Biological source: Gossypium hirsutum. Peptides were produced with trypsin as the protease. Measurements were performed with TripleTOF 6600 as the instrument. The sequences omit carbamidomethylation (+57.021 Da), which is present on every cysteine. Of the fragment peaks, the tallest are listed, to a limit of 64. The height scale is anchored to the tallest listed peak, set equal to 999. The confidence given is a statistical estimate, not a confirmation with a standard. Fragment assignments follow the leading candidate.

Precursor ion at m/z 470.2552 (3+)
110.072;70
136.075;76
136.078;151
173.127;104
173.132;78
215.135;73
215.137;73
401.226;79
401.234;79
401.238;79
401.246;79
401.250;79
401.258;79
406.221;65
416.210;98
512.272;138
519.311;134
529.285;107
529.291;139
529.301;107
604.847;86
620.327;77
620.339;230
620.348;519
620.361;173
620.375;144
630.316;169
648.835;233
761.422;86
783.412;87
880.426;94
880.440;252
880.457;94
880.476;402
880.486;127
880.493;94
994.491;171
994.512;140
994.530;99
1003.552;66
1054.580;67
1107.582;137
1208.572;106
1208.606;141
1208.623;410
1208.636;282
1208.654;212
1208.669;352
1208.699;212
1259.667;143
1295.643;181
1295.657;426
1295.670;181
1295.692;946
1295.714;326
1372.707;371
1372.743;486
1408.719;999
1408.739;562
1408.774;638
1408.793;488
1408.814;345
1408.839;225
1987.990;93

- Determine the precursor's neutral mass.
  1407.744 Da, the result of (m/z minus 1.00728) times 3.

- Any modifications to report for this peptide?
  No, there is none to report.

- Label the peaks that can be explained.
  * 406.221 = y3 +LHH
* 519.311 = y4 +I
* 620.348 = y5 +T
* 783.412 = y6 +Y
* 880.476 = y7 +P
* 994.512 = y8 +N
* 1107.582 = y9 +I
* 1208.636 = y10 +T
* 1295.670 = y11 +S
* 529.301 = b5
* 1003.552 = b9
* 512.272 = b5-NH3
* 173.127 = a2
* 110.072 = H immonium
* 136.075 = Y immonium

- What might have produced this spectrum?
  LSTINPYTILHH
Posterior probability: 0.99
Could also be: n/a

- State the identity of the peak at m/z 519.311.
  m/z 519.311 is labelled y4, which refers to the last 4 residues (ILHH), charge 1+.

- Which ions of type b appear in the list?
  b5 and b9.

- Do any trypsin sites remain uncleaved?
  No missed cleavages.